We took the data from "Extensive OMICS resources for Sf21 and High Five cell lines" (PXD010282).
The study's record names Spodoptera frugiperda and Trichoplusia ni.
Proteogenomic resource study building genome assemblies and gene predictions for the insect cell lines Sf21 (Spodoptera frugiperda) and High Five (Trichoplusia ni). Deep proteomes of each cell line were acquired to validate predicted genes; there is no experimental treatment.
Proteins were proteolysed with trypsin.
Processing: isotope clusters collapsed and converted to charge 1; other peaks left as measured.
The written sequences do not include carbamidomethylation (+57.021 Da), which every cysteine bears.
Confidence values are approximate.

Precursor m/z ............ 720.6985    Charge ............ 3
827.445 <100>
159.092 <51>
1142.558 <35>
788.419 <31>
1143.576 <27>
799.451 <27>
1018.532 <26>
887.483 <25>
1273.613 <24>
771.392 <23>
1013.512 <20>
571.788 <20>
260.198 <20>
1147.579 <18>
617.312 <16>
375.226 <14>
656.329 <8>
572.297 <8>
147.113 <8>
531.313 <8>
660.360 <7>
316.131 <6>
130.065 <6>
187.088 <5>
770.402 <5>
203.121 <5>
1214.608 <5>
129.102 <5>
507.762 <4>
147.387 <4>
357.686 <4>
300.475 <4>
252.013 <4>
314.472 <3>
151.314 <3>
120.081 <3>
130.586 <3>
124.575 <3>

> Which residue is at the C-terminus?
Lysine, K.

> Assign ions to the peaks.
y1 +K at 147.11, y2 +I at 260.20, y3 +D at 375.23, y5 +GV at 531.31, y6 +E at 660.36, y7 +Q at 788.42, y8 +V at 887.48, y9 +M at 1018.53, y10 +E at 1147.58, b5 at 617.31, b6 2+ +P at 357.69, b7 +L at 827.45, b9 +WE at 1142.56, b9 2+ at 571.79, b10 +M at 1273.61, y1-H2O at 129.10, y7-H2O at 770.40, y7-NH3 at 771.39, a7 at 799.45, int WE at 316.13, immonium W at 159.09

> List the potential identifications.
LREMSPLWEMVQEGVDIK
Confidence: 99%

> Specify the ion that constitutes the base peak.
m/z 827.445 = b7; the first 7 residues (LREMSPL), charge 1+.

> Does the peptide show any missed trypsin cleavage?
1: after R2.